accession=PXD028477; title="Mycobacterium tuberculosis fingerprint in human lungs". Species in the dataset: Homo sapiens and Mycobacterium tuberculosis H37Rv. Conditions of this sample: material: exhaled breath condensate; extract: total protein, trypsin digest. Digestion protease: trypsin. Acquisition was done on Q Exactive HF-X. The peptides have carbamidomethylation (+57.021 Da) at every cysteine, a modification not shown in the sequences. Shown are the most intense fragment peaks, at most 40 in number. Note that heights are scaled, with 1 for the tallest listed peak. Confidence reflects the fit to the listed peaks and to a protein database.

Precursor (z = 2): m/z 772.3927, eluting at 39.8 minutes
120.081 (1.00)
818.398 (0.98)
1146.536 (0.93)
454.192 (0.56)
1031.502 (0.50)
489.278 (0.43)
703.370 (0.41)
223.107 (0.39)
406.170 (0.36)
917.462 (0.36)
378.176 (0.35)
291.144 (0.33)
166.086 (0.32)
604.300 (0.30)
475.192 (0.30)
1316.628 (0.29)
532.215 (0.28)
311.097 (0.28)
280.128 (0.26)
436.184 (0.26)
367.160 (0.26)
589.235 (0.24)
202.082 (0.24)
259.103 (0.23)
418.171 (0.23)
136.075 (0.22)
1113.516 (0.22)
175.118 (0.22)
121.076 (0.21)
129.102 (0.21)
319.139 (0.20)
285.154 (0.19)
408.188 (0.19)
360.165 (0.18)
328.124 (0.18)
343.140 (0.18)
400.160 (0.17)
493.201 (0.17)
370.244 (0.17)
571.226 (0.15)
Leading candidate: AGVGLDNVDVDAATAR [very high]
Modified residues: none
Precursor error: +4.6 ppm
Intensity explained: 36%
From protein: D-3-phosphoglycerate dehydrogenase (serA, P9WNX3)
Organism: Mycobacterium tuberculosis
Stretches of unproven order: A1-V3, A12-A15
Peaks accounted for: 175.118 -> y1; 489.278 -> y5; 604.300 -> y6; 703.370 -> y7; 818.398 -> y8; 917.462 -> y9; 1031.502 -> y10; 1146.536 -> y11; 1316.628 -> y13; 285.154 -> b4